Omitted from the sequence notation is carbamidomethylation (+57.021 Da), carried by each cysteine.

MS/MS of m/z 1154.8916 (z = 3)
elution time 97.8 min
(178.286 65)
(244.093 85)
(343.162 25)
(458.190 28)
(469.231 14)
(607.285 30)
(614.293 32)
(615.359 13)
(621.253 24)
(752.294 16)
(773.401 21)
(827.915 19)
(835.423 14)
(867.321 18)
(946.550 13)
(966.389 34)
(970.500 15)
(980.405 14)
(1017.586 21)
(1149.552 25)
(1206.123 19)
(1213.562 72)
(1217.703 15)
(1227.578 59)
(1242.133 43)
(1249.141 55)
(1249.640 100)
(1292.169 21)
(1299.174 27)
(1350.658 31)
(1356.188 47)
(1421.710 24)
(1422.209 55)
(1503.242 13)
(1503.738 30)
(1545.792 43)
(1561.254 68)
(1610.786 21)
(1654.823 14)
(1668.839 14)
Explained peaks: -
Proposed sequence: unknown
Neutral mass: 3461.653 Da

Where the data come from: The sample originates from Escherichia coli. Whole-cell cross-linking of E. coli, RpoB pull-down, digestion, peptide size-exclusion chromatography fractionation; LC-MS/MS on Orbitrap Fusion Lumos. Recorded for this sample: fraction: peptide SEC fraction 5. Protease: trypsin. Instrument used: Orbitrap Fusion Lumos. Fragmentation used: HCD.